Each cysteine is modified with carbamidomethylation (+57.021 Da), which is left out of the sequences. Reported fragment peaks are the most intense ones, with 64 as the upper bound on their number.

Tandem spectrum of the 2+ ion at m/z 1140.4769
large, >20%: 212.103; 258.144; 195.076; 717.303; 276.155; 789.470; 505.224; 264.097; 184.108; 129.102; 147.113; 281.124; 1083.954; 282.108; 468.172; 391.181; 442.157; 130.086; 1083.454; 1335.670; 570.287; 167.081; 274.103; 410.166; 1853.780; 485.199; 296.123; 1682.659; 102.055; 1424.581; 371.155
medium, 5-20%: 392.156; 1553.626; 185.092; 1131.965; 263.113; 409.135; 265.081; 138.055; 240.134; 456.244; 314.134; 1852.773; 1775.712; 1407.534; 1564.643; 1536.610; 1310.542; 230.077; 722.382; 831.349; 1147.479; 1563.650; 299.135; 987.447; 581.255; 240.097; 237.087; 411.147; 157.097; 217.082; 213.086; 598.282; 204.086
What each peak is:
- 147.113: y1 +K
- 276.155: y2 +E
- 391.181: y3 +D
- 505.224: y4 +N
- 717.303: y6 +PD
- 831.349: y7 +N
- 987.447: y8 +R
- 1147.479: y9 +C
- 1310.542: y10 +Y
- 1424.581: y11 +N
- 1553.626: y12 +E
- 1682.659: y13 +E
- 1852.773: y15 +GL
- 1083.454: y18^2 +PSE
- 212.103: b2 +NP
- 299.135: b3 +S
- 485.199: b5 +EG
- 598.282: b6 +L
- 1563.650: b13
- 1775.712: b15 +PD
- 129.102: y1-H2O
- 130.086: y1-NH3
- 258.144: y2-H2O
- 1536.610: y12-NH3
- 195.076: b2-NH3
- 281.124: b3-H2O
- 282.108: b3-NH3
- 410.166: b4-H2O
- 411.147: b4-NH3
- 468.172: b5-NH3
- 581.255: b6-NH3
- 184.108: a2
- 570.287: a6
- 1131.965: prec-NH3^2
- 157.097: internal PS-CO
- 167.081: internal PS-H2O
- 185.092: internal PS
- 213.086: internal PD
- 217.082: internal SE
- 230.077: internal DN
- 274.103: internal SEG
- 296.123: internal PSE-H2O
- 314.134: internal PSE
- 371.155: internal PSEG
- 442.157: internal PDND
- 102.055: Imm-E
- 1083.954: y18^2 13C
- 1564.643: b13 13C
- 1853.780: y15 13C
Leading candidate: NPSEGLEENYCRNPDNDEK (almost certain, 99%)
Molecular formula: C91H138N28O39S | Precursor error: -0.2 ppm | Matched intensity: 81% | From protein: Plasminogen (PLG, A0A9L0SQ87) | Taxon: Equus caballus

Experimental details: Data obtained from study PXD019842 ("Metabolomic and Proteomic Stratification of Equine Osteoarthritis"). Material from Equus caballus was analysed. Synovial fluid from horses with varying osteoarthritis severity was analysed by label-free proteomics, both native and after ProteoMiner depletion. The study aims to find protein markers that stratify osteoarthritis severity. Sample conditions: material: synovial fluid; extract: ProteoMiner depleted. For digestion, trypsin was used. MS instrument: Q Exactive.